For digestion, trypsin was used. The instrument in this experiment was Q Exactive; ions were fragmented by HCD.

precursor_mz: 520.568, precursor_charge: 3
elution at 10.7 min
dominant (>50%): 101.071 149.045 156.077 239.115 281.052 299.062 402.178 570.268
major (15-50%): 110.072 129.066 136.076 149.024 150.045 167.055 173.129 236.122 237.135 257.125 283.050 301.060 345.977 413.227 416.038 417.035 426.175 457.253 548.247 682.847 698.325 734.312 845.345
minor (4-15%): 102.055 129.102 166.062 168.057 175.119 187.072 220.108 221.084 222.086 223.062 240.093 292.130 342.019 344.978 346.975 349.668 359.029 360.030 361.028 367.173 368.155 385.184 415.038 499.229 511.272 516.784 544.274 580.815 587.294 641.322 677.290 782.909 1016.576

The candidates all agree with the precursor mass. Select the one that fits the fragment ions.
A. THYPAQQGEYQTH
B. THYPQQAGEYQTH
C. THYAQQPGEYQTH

A, which is THYPAQQGEYQTH. Matched b and y ions by option: 13 for A, 10 for B and 9 for C.

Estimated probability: 99%
Fragment annotation:
mz,ion
156.077,y1
257.125,y2
129.066,y2^2
385.184,y3
548.247,y4
677.290,y5
734.312,y6
239.115,b2
402.178,b3
499.229,b4
570.268,b5
698.325,b6
349.668,b6^2
367.173,y3-H2O
368.155,y3-NH3
845.345,y7-NH3
101.071,imm Q
102.055,imm E
110.072,imm H
136.076,imm Y